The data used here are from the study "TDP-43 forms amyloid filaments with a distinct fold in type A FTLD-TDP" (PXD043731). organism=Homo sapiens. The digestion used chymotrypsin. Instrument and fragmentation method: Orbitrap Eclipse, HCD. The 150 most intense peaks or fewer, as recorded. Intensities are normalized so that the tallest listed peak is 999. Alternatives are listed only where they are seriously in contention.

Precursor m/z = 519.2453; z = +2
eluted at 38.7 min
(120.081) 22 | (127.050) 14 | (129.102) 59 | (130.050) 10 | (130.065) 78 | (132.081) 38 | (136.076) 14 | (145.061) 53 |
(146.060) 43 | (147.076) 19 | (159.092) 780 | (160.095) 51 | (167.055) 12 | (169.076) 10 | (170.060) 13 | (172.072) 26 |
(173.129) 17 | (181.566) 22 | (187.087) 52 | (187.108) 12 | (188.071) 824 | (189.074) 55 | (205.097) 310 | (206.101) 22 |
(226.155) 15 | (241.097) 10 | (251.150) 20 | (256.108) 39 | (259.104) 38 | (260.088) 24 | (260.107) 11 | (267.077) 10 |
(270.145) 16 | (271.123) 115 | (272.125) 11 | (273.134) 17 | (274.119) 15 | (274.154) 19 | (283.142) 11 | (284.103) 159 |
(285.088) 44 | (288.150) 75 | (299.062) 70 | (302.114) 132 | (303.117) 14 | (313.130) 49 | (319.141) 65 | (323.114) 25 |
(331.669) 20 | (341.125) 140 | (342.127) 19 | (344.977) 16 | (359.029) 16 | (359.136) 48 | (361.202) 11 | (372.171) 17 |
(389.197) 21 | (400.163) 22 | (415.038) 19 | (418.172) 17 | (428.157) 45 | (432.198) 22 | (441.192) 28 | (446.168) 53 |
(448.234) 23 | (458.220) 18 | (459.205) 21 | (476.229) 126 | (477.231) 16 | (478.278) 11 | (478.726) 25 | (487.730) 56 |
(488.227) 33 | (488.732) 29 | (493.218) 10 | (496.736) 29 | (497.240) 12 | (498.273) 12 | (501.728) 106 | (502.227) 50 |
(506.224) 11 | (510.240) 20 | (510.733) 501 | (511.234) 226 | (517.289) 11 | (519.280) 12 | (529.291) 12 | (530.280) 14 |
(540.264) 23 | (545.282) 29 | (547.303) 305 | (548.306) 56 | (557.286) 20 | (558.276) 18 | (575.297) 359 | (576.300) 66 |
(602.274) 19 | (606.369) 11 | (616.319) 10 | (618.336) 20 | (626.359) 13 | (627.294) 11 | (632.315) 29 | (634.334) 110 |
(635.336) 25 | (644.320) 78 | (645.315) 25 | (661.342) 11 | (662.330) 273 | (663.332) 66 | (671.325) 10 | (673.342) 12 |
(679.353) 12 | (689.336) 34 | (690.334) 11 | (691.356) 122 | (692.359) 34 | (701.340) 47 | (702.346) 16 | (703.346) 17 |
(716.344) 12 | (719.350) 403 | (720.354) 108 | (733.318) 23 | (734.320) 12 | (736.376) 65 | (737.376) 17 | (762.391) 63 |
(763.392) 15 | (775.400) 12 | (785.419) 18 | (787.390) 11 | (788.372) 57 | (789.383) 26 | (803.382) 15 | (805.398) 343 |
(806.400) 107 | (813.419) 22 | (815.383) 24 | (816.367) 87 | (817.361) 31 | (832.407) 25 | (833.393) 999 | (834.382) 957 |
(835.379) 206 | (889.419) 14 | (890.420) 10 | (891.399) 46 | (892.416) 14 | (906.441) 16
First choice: MRTSVSGNW (confidence 0.99)
Mods: none | Calculated monoisotopic mass: 1036.4760 Da | Bonds covered: 8 of 8 | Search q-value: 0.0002 | Source protein: Synapsin-1 (SYN1, P17600) | Protein's organism: Homo sapiens | Measured neutral mass: 1036.476 Da
Peak assignments:
internal SG-H2O: 127.050
internal SG: 145.061
immonium W: 159.092
immonium W iso1: 160.095
internal GN: 172.072
y1-H2O: 187.087
internal SV: 187.108
y1: 205.097
y1 iso1: 206.101
internal SGN: 259.104
internal SGN iso1: 260.107
b2-NH3: 271.123
b2-NH3 iso1: 272.125
b2: 288.150
y2-NH3: 302.114
y2-NH3 iso1: 303.117
y2: 319.141
b6++: 331.669
y3-NH3: 359.136
a3: 361.202
b3-NH3: 372.171
b3: 389.197
y4-NH3: 446.168
a4: 448.234
b4-H2O: 458.220
b4-NH3: 459.205
b4: 476.229
b4 iso1: 477.231
p-H2O++: 510.240
p-NH3++: 510.733
p-NH3++ iso1: 511.234
a5: 547.303
a5 iso1: 548.306
b5-H2O: 557.286
b5-NH3: 558.276
b5: 575.297
b5 iso1: 576.300
a6: 634.334
a6 iso1: 635.336
b6-H2O: 644.320
b6: 662.330
b6 iso1: 663.332
a7: 691.356
a7 iso1: 692.359
b7-H2O: 701.340
b7-H2O iso1: 702.346
b7: 719.350
b7 iso1: 720.354
y7-NH3: 733.318
y7-NH3 iso1: 734.320
a8: 805.398
a8 iso1: 806.400
b8-H2O: 815.383
b8-NH3: 816.367
b8: 833.393
y8-NH3: 889.419
y8-NH3 iso1: 890.420
y8: 906.441